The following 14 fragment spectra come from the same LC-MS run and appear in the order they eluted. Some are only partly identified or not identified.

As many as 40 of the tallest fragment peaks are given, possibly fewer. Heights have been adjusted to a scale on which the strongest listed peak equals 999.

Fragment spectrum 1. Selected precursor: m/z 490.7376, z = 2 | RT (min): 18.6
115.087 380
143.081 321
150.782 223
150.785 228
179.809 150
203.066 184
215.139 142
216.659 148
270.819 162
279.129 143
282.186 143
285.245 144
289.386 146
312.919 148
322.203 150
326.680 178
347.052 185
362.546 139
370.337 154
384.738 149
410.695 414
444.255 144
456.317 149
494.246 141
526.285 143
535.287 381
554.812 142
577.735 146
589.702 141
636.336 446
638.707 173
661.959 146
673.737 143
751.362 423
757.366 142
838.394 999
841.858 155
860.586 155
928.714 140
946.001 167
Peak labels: 535.287 = y5 | 636.336 = y6 +T | 751.362 = y7 +D | 838.394 = y8 +S | 143.081 = b2 +AA | 410.695 = y8-H2O²⁺ | 115.087 = a2
Best match: AASDTGPAYK (confidence 90%)
Explained intensity: 40% | Backbone bonds with an ion: 4 of 9 | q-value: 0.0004

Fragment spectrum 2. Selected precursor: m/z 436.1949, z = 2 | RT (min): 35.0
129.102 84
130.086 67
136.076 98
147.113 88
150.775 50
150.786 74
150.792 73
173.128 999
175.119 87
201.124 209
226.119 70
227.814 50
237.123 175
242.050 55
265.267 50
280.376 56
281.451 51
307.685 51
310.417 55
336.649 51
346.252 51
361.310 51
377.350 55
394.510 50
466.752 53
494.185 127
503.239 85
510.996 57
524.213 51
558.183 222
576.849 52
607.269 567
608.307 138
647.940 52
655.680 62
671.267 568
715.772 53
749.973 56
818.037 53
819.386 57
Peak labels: 175.119 = y1 +R | 671.267 = y5 | 201.124 = b2 +SI | 607.269 = y5-CH4SO | 173.128 = a2
Best match: SIMAM(+15.99)M(+15.99)R (confidence 40%); or SIM(+15.99)AM(+15.99)MR (confidence 20%); or SIM(+15.99)AMM(+15.99)R (confidence 15%)
The peaks do not settle the modification site.

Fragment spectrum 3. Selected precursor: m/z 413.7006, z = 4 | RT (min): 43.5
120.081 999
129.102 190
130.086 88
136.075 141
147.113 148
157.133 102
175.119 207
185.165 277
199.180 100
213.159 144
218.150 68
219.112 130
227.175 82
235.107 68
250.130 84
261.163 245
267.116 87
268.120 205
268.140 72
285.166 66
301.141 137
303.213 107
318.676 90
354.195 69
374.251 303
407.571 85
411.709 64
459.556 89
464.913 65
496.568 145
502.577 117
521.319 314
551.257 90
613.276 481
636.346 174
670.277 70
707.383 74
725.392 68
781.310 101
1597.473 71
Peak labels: 175.119 = y1 +R | 303.213 = y2 +K | 374.251 = y3 +A | 521.319 = y4 +F | 261.163 = y4²⁺ | 636.346 = y5 +D | 318.676 = y5²⁺ | 707.383 = y6 +A | 354.195 = y6²⁺ | 411.709 = y7²⁺ +D | 459.556 = y12³⁺ | 219.112 = int FA | 285.166 = int QR | 120.081 = immonium F
Best match: FQRPGEDDADFAKR (confidence 99%)
Explained intensity: 47% | Backbone bonds with an ion: 8 of 13 | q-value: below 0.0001 | Protein match: Aminotransferase class I/classII large domain-containing protein (CHLRE_01g034050v5, A0A2K3E6X1) | Location: 340-353 | Organism: Chlamydomonas reinhardtii

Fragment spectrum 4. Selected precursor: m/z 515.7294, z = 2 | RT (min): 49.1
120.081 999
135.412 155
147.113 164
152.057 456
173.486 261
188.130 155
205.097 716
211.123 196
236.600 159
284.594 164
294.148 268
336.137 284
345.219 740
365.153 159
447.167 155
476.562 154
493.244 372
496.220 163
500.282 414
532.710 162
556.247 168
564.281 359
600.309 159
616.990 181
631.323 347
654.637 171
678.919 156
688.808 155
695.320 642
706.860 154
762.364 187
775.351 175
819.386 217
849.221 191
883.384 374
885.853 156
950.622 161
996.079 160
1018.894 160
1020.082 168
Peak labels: 147.113 = y1 +K | 294.148 = y2 +M(+15.99) | 493.244 = y4 +AQ | 564.281 = y5 +A | 695.320 = y6 +M | 883.384 = y8 +GM | 205.097 = b2 +FG | 336.137 = b3 +M | 500.282 = y5-CH4SO | 631.323 = y6-CH4SO | 762.364 = y7-CH4SO | 819.386 = y8-CH4SO | 120.081 = immonium F
Best match: FGMMAAQM(+15.99)K (confidence 99%)
Explained intensity: 50% | Backbone bonds with an ion: 7 of 8 | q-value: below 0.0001

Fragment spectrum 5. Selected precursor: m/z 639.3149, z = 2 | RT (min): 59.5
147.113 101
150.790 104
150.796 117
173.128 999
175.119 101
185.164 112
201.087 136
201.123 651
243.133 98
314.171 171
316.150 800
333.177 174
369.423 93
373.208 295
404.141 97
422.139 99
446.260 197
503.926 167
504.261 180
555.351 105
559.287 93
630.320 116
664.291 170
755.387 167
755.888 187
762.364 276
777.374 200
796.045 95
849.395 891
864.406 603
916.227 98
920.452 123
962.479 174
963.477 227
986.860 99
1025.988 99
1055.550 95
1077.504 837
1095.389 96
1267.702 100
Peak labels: 147.113 = y1 +K | 333.177 = y3 +GE | 446.260 = y4 +L | 762.364 = y7 +SND | 849.395 = y8 +S | 962.479 = y9 +I | 1077.504 = y10 +D | 201.123 = b2 +SL | 316.150 = b3 +D | 173.128 = a2 | 404.141 = int SSND
Best match: SLDISSNDLGEK (confidence 99%)
Explained intensity: 54% | Backbone bonds with an ion: 7 of 11 | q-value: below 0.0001 | Protein match: Uncharacterized protein (CHLRE_10g438500v5, A8IIT0) | Location: 165-176 | Organism: Chlamydomonas reinhardtii

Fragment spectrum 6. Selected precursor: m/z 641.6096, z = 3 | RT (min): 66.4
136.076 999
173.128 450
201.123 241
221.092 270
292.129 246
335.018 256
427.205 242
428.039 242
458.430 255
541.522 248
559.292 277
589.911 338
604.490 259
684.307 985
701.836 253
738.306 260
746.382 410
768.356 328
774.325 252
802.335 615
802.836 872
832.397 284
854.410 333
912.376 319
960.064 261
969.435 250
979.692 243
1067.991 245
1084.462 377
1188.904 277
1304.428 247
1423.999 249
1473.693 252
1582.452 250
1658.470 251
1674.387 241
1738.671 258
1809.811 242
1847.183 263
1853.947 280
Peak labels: 427.205 = y3 +HDR | 684.307 = y6 +GEA | 854.410 = y8 +GI | 969.435 = y9 +D | 1084.462 = y10 +D | 738.306 = y13²⁺ +DEF | 802.335 = y15²⁺ +GA | 912.376 = y17²⁺ +GY | 292.129 = int YGA | 136.076 = immonium Y | 802.836 = y15²⁺ M+1
Best match: VGYGADEFDDGIGEAHDR (confidence 90%)
Explained intensity: 41% | Backbone bonds with an ion: 8 of 17 | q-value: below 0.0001 | Protein match: SET domain-containing protein (CHLRE_09g393728v5, A0A2K3DEE8) | Location: 682-699 | Organism: Chlamydomonas reinhardtii

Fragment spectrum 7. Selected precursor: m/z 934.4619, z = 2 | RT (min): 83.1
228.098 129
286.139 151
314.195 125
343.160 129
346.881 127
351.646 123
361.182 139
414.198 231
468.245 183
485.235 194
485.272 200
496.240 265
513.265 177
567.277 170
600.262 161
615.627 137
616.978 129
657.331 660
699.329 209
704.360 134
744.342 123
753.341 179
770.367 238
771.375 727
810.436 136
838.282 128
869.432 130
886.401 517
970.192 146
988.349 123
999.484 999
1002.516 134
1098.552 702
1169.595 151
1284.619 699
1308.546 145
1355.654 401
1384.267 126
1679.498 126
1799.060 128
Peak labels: 361.182 = y3 +GER | 657.331 = y6 +PQA | 771.375 = y7 +N | 886.401 = y8 +D | 999.484 = y9 +L | 1098.552 = y10 +V | 1169.595 = y11 +A | 1284.619 = y12 +D | 1355.654 = y13 +A | 286.139 = b3 +VAD | 513.265 = b5 +NL | 699.329 = b7 +AD | 770.367 = b8 +A | 869.432 = b9 +V | 496.240 = b5-NH3 | 567.277 = b6-NH3 | 753.341 = b8-NH3 | 485.272 = a5 | 343.160 = int DNL | 414.198 = int ADNL
Best match: VADNLADAVLDNPQAGER (confidence 99%)
Explained intensity: 72% | Backbone bonds with an ion: 10 of 17 | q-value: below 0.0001 | Protein match: MI domain-containing protein (CHLRE_09g415800v5, A0A2K3DG12) | Location: 364-381 | Organism: Chlamydomonas reinhardtii

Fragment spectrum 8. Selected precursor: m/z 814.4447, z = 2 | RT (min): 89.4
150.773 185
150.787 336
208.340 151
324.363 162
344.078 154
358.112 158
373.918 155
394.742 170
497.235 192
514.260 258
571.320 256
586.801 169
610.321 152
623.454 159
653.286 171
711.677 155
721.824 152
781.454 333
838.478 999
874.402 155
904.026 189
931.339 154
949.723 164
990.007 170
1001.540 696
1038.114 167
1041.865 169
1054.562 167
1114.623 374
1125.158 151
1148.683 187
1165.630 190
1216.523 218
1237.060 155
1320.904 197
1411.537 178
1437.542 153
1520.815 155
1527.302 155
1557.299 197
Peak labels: 571.320 = y5 | 781.454 = y7 +PI | 838.478 = y8 +G | 1001.540 = y9 +Y | 1114.623 = y10 +L | 514.260 = b5 | 497.235 = b5-NH3 | 610.321 = b6-NH3
Best match: LSNQALYGPIPEGLR (confidence 90%)
Explained intensity: 37% | Backbone bonds with an ion: 5 of 14 | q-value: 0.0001

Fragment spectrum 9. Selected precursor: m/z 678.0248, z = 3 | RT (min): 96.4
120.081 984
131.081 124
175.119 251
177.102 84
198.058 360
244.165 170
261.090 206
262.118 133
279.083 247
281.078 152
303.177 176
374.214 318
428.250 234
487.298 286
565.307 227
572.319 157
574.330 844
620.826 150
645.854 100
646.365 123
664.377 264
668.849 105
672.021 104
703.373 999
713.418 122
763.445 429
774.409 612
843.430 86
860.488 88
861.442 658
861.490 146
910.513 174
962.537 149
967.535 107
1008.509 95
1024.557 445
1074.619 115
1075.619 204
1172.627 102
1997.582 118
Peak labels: 175.119 = y1 +R | 303.177 = y2 +Q | 374.214 = y3 +A | 487.298 = y4 +L | 574.330 = y5 +S | 703.373 = y6 +E | 774.409 = y7 +A | 861.442 = y8 +S | 1008.509 = y9 +F | 565.307 = b6 | 664.377 = b7 +V | 763.445 = b8 +V | 910.513 = b9 +F | 967.535 = b10 +G | 1024.557 = b11 +G | 843.430 = y8-H2O | 646.365 = b7-H2O | 620.826 = b13-H2O²⁺ | 672.021 = precursor-H2O³⁺ | 262.118 = int FGG | 120.081 = immonium F
Best match: IGAVHSVVFGGFSAESLAQR (confidence 99%)
Explained intensity: 71% | Backbone bonds with an ion: 14 of 19 | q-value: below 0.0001 | Protein match: acetate--CoA ligase (CHLRE_01g055408v5, A8JCQ8) | Location: 201-220 | Organism: Chlamydomonas reinhardtii
Likely interfering peptide: MM(+15.99)LTFSVVPSPK, 2+, precursor 676.85. Ions: 244.165 = y2 | 279.083 = b2 | 428.250 = y4 | 713.418 = y7 | 860.488 = y8 | 1074.619 = y10

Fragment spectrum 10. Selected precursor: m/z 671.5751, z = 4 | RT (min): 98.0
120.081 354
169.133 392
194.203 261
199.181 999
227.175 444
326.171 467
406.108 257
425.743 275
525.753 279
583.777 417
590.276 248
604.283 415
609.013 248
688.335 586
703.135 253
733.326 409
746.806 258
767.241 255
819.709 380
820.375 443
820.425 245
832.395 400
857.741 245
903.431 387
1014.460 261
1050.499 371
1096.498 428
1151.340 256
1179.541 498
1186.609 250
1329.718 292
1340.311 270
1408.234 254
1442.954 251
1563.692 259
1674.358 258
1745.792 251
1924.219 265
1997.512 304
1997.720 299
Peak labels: 604.283 = y4 | 733.326 = y5 +E | 832.395 = y6 +V | 903.431 = y7 +A | 1050.499 = y8 +F | 525.753 = y8²⁺ | 1179.541 = y9 +E | 590.276 = y9²⁺ | 688.335 = y11²⁺ +PV | 1096.498 = y19²⁺ | 819.709 = y22³⁺ +AGH | 227.175 = b2 +LL | 583.777 = b11²⁺ | 1014.460 = y18-NH3²⁺ | 199.181 = a2 | 326.171 = int PVE | 120.081 = immonium F
Best match: LLAGHFPEGEDAAPVEFAVEYEHR (confidence 90%)
Explained intensity: 54% | Backbone bonds with an ion: 10 of 23 | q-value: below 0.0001 | Protein match: THUMP domain-containing protein (CHLRE_14g629550v5, A0A2K3CYK3) | Location: 255-278 | Organism: Chlamydomonas reinhardtii

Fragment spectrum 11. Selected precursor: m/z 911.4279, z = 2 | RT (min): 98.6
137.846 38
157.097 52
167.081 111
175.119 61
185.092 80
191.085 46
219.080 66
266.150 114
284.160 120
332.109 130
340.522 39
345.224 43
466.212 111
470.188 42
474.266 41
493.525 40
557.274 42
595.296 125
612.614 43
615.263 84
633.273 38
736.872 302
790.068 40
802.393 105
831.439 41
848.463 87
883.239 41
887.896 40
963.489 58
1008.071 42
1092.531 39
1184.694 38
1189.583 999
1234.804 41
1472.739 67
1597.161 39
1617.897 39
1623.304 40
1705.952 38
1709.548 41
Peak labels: 175.119 = y1 +R | 345.224 = y3 +AV | 474.266 = y4 +E | 848.463 = y7 +QFV | 963.489 = y8 +D | 1092.531 = y9 +E | 1189.583 = y10 +P | 595.296 = y10²⁺ | 1472.739 = y13 +PSV | 736.872 = y13²⁺ | 802.393 = y14²⁺ +M | 219.080 = b2 +MS | 633.273 = b6 | 831.439 = y7-NH3 | 332.109 = b3-H2O | 615.263 = b6-H2O | 191.085 = a2 | 157.097 = int PS-CO | 167.081 = int PS-H2O | 185.092 = int PS | 266.150 = int PSV-H2O | 284.160 = int PSV | 470.188 = int PEDQ
Best match: MSMPSVPEDQFVEAVR (confidence 99%)
Explained intensity: 79% | Backbone bonds with an ion: 9 of 15 | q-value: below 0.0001 | Protein match: Branched-chain-amino-acid aminotransferase (CHLRE_05g245900v5, A0A2K3DS60) | Location: 146-161 | Organism: Chlamydomonas reinhardtii

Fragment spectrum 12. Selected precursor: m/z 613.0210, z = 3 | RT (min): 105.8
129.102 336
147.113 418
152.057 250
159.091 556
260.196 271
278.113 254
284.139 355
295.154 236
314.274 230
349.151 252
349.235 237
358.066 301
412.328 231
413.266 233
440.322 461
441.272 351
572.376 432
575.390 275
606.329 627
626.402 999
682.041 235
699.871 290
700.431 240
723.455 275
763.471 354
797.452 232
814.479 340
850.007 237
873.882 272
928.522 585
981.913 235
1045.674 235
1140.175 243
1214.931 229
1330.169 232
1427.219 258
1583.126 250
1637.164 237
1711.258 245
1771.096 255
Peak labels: 147.113 = y1 +K | 260.196 = y2 +L | 572.376 = y5 +AQL | 700.431 = y6 +Q | 814.479 = y7 +N | 928.522 = y8 +N | 606.329 = y10²⁺ +PW | 440.322 = b4 | 626.402 = b5 +W | 723.455 = b6 +P | 129.102 = y1-H2O | 797.452 = y7-NH3 | 412.328 = a4 | 284.139 = int WP | 159.091 = immonium W
Best match: KVLVWPWNNQAQLLK (confidence 99%)
Explained intensity: 50% | Backbone bonds with an ion: 9 of 14 | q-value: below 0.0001 | Protein match: Peptidase M11 gametolysin domain-containing protein (CHLRE_03g144564v5, A8J363) | Location: 367-381 | Organism: Chlamydomonas reinhardtii

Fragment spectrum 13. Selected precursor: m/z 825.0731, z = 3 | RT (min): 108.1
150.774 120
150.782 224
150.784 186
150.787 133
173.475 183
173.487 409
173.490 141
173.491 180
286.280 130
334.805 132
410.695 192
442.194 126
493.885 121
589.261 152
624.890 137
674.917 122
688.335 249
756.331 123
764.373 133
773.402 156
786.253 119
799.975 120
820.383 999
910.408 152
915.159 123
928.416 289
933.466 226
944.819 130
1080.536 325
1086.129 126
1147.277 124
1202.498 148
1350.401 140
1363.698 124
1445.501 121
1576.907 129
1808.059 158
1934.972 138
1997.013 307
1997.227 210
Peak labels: 820.383 = y7 | 410.695 = y7²⁺ | 933.466 = y8 +L | 1080.536 = y9 +F | 773.402 = y14²⁺ | 442.194 = b5 | 589.261 = b6 +F | 928.416 = b10 | 910.408 = b10-H2O
Best match: TAGPDFGPNAPPATVFLPNDEAFK (confidence 90%)
Explained intensity: 35% | Backbone bonds with an ion: 6 of 23 | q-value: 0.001 | Protein match: FAS1 domain-containing protein (CHLRE_06g278170v5, A0A2K3DP33) | Location: 76-99 | Organism: Chlamydomonas reinhardtii

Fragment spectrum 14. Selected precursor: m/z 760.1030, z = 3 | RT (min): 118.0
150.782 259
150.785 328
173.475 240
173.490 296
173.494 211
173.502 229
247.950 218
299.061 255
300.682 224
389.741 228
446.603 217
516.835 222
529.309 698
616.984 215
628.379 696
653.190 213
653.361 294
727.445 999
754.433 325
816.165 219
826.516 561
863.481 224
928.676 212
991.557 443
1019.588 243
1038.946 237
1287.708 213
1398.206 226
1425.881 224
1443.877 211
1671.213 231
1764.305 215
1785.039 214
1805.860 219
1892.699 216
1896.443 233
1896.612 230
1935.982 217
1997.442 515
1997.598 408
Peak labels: 529.309 = y4 | 628.379 = y5 +V | 727.445 = y6 +V | 826.516 = y7 +V | 991.557 = b9 | 653.361 = b12²⁺ +LNS | 1287.708 = b12-H2O | 754.433 = precursor-NH3³⁺
Best match: IQVHTLLDALNSFVVVPERK (confidence 90%)
Explained intensity: 35% | Backbone bonds with an ion: 6 of 19 | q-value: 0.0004

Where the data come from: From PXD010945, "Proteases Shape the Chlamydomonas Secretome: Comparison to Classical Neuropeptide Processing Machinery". The material is from Chlamydomonas reinhardtii. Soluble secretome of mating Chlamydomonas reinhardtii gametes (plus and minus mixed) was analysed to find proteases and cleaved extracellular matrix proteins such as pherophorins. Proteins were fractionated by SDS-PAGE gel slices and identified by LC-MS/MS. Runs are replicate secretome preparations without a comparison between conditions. Experimental condition: material: soluble secretome of mating gametes; extract: SDS-PAGE gel slice, tryptic digest. Protease used: trypsin. Acquisition was done on Orbitrap Fusion.